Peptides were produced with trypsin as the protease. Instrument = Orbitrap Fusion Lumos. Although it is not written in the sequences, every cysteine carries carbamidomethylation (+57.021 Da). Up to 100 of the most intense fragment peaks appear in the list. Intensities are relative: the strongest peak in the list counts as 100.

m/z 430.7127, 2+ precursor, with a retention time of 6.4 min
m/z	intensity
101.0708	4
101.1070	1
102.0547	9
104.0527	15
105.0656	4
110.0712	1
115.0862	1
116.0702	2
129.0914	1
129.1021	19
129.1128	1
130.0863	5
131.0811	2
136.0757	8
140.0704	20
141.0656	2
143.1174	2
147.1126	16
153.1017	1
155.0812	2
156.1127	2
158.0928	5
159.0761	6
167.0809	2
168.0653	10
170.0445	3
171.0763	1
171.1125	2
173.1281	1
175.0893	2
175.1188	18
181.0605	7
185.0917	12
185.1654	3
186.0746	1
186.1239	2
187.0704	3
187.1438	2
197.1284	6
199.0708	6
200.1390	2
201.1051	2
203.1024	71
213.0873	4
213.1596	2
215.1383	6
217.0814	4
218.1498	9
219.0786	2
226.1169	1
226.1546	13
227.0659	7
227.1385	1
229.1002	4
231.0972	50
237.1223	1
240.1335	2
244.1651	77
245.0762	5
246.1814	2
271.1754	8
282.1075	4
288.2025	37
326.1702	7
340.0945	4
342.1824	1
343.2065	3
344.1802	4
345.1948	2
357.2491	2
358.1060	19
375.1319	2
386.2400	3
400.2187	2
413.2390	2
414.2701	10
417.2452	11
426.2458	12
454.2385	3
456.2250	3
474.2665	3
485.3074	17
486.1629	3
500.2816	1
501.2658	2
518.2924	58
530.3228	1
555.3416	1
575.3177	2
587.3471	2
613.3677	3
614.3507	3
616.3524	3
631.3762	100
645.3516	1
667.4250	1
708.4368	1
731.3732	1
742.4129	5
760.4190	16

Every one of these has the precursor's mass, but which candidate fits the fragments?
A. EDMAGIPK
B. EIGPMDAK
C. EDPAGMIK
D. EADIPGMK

Answer: A

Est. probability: 0.99
Peak annotations: {"y1": 147.1126, "y2": 244.1651, "y3": 357.2491, "y4": 414.2701, "y5": 485.3074, "y6": 616.3524, "y7": 731.3732, "b2": 245.0762, "y1-H2O": 129.1021, "y1-NH3": 130.0863, "y2-H2O": 226.1546, "y2-NH3": 227.1385, "b2-H2O": 227.0659, "b3-H2O": 358.1060, "b5-H2O": 486.1629, "a1": 102.0547, "a2": 217.0814, "internal-DMAG": 375.1319, "K immonium": 101.1070, "M immonium": 104.0527}